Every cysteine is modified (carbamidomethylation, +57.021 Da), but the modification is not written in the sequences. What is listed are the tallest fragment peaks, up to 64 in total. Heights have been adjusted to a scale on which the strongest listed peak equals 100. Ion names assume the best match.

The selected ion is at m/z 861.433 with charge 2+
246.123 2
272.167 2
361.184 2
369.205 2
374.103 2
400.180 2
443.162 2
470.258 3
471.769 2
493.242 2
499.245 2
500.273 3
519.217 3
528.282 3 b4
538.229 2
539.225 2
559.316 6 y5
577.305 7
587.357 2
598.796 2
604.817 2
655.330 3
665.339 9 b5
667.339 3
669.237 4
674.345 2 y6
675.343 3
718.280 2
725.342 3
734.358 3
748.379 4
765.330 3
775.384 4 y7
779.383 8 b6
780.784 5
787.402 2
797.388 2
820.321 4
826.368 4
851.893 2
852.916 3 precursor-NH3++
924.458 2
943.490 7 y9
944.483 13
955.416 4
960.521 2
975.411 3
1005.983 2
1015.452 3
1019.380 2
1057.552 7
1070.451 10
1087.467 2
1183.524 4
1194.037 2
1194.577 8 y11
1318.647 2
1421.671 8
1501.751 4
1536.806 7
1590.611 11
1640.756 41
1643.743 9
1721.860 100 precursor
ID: WIDIHNPATN(+0.98)EVVGR
Reliability: medium
Alternatives: none

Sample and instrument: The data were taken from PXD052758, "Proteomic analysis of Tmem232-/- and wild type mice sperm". The origin of the sample is Mus musculus. Conditions of this sample: material: sperm from caudal epididymis; time: 8 weeks old; multiplexed genotypes: Tmem232 knockout and wild type. Proteins were subjected to digestion with trypsin. Recorded on timsTOF Pro. The peak lists were processed by MaxQuant, which moves fragments of known charge to their 1+ m/z.